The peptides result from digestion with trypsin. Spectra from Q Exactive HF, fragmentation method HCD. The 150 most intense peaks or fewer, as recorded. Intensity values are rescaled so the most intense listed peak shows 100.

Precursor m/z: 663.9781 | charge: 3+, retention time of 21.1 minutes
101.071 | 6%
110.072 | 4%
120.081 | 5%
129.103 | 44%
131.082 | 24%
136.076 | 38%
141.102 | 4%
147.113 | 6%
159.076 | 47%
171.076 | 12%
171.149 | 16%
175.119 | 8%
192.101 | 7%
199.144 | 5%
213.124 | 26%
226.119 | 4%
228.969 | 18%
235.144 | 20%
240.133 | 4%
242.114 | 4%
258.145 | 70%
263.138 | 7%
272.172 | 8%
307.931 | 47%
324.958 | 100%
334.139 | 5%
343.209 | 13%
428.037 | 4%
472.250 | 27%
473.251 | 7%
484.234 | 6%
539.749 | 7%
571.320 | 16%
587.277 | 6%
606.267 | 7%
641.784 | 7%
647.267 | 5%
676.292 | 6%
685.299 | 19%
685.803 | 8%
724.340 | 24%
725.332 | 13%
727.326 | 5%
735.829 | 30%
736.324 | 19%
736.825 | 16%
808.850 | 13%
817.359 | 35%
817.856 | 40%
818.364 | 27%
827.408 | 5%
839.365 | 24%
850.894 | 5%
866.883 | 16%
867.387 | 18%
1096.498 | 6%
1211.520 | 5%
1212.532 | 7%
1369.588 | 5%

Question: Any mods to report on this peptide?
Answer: No.

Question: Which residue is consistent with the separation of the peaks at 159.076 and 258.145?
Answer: Spacing 99.069 -> valine (V), residue mass 99.068.

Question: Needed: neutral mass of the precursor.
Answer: 1988.912 Da, the result of (m/z minus 1.00728) times 3.

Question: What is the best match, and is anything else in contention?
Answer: SAVVYTSADEKDHDEAPR
Probability correct: 99%

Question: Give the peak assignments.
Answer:
175.119: y1
272.172: y2
343.209: y3
472.250: y4
587.277: y5
724.340: y6
839.365: y7
484.234: y8(2+)
1096.498: y9
1211.520: y10
606.267: y10(2+)
641.784: y11(2+)
1369.588: y12
685.299: y12(2+)
735.829: y13(2+)
817.359: y14(2+)
866.883: y15(2+)
159.076: b2
258.145: b3
539.749: y9-18(2+)
676.292: y12-18(2+)
808.850: y14-17(2+)
240.133: b3-18
131.082: a2
171.149: internal VV-28
199.144: internal VV
235.144: internal VY-28
263.138: internal VY
110.072: imm(H)
136.076: imm(Y)
473.251: y4 13C
685.803: y12(2+) 13C
817.856: y14(2+) 13C
818.364: y14(2+) 13C2
867.387: y15(2+) 13C
1212.532: y10 13C

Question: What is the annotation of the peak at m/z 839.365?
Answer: The peak at m/z 839.365 is y7: the last 7 residues (DHDEAPR), charge 1+.

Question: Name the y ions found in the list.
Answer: y1, y2, y3, y4, y5, y6, y7, y8, y9, y10, y11, y12, y13, y14 and y15.